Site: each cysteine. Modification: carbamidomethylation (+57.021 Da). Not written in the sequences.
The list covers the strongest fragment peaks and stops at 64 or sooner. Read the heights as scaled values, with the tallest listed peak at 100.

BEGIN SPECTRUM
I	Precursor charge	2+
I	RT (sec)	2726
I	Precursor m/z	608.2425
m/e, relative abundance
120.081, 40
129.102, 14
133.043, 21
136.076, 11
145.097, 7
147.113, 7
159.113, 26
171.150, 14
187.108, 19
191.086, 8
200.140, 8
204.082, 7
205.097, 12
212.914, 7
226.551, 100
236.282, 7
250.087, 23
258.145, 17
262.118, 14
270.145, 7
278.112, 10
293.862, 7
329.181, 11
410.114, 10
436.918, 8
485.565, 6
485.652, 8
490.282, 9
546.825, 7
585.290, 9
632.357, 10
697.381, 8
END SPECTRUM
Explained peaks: imm(F) at 120.081, imm(C(cam)) at 133.043, a2 at 159.113, b2 at 187.108, y2 at 250.087, b3 at 258.145, b4 at 329.181, y3 at 410.114
Proposed sequence: SVAAFSDGACCA
Estimated probability: 0.90
Theoretical neutral mass: 1214.4696 Da; Bond coverage: 5 of 11; From protein: Amine oxidase (FOMPIDRAFT_102040, S8EXF9); Position in protein: 729-740; Observed mass: 1214.470 Da

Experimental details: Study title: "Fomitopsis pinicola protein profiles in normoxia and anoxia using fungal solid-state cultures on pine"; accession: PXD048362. Organism(s): Fomitopsis pinicola. Cleavage enzyme: trypsin. The data come from Orbitrap Exploris 480.